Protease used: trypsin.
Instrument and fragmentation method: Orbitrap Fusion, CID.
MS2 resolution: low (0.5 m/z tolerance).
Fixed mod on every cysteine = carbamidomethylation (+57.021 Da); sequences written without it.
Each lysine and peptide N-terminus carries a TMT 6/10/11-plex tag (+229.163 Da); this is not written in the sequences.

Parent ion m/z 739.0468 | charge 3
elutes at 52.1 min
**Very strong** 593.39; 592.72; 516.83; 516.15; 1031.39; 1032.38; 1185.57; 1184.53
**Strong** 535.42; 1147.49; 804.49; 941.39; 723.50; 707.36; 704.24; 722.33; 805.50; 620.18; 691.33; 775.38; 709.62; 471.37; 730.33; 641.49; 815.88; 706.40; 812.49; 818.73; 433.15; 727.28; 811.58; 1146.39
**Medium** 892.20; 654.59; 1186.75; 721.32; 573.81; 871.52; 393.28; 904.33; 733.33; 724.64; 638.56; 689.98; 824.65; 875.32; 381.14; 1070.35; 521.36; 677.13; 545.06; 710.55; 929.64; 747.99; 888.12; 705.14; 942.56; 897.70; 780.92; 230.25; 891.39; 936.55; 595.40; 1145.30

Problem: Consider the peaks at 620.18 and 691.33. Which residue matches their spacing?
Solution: For a gap of 71.15, the match is alanine (A), with residue mass 71.04.

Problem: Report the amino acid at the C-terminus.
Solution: Lysine [K].

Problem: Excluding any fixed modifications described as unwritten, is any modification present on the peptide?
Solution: No modifications to list.

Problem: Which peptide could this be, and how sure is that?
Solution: YQVAIHQDPPDECGK
Confidence in the match: 0.99

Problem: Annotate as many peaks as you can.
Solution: 393.28 (b1), 433.15 (y2), 471.37 (b6²⁺ or y10³⁺), 516.15 (y7²⁺), 521.36 (b2), 535.42 (b7²⁺), 573.81 (y8²⁺), 592.72 (b8²⁺), 593.39 (y3), 620.18 (b3), 641.49 (b9²⁺), 689.98 (b10²⁺), 691.33 (b4), 704.24 (y4-H2O), 706.40 (y10²⁺), 722.33 (y4), 733.33 (precursor-H2O³⁺), 804.49 (b5), 892.20 (b13²⁺), 941.39 (b6), 942.56 (b6+i), 1031.39 (y7), 1032.38 (y7+i), 1146.39 (y8), 1184.53 (b8)

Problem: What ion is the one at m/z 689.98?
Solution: Peak at m/z 689.98, assigned b10²⁺: the first 10 residues (YQVAIHQDPP), charge 2+.

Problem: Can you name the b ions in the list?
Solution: b1, b2, b3, b4, b5, b6, b7, b8, b9, b10 and b13.

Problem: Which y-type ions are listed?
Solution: y2, y3, y4, y7, y8 and y10.